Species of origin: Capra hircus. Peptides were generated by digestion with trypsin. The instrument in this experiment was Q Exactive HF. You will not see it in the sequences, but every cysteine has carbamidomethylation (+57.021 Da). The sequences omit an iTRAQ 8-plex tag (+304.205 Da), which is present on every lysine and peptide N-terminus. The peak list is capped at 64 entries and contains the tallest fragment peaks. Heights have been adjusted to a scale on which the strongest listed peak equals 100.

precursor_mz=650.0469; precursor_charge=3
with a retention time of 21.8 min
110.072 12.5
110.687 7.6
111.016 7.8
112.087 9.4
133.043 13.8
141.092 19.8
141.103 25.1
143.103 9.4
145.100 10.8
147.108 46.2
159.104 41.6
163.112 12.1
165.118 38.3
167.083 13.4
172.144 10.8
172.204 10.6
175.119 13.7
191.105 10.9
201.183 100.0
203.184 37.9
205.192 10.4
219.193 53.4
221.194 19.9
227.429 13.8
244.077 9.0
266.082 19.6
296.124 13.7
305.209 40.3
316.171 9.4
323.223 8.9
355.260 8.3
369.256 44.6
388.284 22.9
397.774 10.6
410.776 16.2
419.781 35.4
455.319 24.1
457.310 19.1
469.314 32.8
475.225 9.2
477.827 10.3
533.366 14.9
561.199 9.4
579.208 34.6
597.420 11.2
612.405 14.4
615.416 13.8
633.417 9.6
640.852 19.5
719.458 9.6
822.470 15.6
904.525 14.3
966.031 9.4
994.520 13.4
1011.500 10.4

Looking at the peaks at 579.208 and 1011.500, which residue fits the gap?
Difference 432.292, in line with lysine (K) with an iTRAQ 8-plex tag (residue mass 432.300).

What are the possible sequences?
KTVKPSECS
How sure: 95%

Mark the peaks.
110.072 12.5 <?>
110.687 7.6 <?>
111.016 7.8 <?>
112.087 9.4 <?>
133.043 13.8 <immonium C(cam)>
141.092 19.8 <?>
141.103 25.1 <?>
143.103 9.4 <?>
145.100 10.8 <?>
147.108 46.2 <?>
159.104 41.6 <?>
163.112 12.1 <?>
165.118 38.3 <?>
167.083 13.4 <?>
172.144 10.8 <?>
172.204 10.6 <?>
175.119 13.7 <?>
191.105 10.9 <?>
201.183 100.0 <?>
203.184 37.9 <?>
205.192 10.4 <?>
219.193 53.4 <?>
221.194 19.9 <?>
227.429 13.8 <?>
244.077 9.0 <?>
266.082 19.6 <y2>
296.124 13.7 <?>
305.209 40.3 <tag ion>
316.171 9.4 <?>
323.223 8.9 <?>
355.260 8.3 <?>
369.256 44.6 <b1(2+)>
388.284 22.9 <?>
397.774 10.6 <?>
410.776 16.2 <b2-H2O(2+)>
419.781 35.4 <b2(2+)>
455.319 24.1 <?>
457.310 19.1 <?>
469.314 32.8 <b3(2+)>
475.225 9.2 <?>
477.827 10.3 <?>
533.366 14.9 <?>
561.199 9.4 <y5-H2O>
579.208 34.6 <y5>
597.420 11.2 <?>
612.405 14.4 <?>
615.416 13.8 <?>
633.417 9.6 <?>
640.852 19.5 <?>
719.458 9.6 <?>
822.470 15.6 <?>
904.525 14.3 <?>
966.031 9.4 <?>
994.520 13.4 <?>
1011.500 10.4 <y6>

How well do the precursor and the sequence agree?
theoretical_mz=650.0482; error=-2.0 ppm.